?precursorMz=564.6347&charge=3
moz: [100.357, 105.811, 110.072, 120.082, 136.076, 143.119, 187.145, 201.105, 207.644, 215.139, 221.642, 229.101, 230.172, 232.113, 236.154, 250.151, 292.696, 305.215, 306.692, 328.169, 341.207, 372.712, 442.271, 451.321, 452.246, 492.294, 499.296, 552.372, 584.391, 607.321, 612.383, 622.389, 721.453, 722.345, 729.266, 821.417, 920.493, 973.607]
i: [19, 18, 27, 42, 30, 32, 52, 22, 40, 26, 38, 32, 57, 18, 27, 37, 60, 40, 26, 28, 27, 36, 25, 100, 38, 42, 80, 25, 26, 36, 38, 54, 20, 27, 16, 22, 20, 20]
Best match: [TMTpro]-HGIC[Carbamidomethyl]VVDDFLGR (99%)
Modified residues: a TMTpro tag on the N-terminus and carbamidomethylation on C4; Molecular formula: C68[13C]7H119N19[15N]2O21S; Monoisotopic mass: 1690.8786 Da; Mass error: +2.2 ppm; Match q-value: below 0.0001; Source protein: Egl nine homolog 1 (Egln1, Q91YE3); Organism: Mus musculus; Neutral mass: 1690.882 Da; Order taken from the database: F9-R12
Interpreted peaks: Imm-H (110.072), Imm-F (120.082), b1++ (221.642), b2++ (250.151), tag ion (305.215), b3++ (306.692), b1 (442.271), y4 (492.294), b2 (499.296), a3 (584.391), y5 (607.321), b3 (612.383), y6 (722.345), y7 (821.417), y8 (920.493)

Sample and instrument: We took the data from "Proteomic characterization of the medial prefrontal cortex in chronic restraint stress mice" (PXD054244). The sample was taken from Mus musculus. The sample: material: medial prefrontal cortex. The proteins were cleaved with trypsin. Acquisition was done on Orbitrap Fusion Lumos.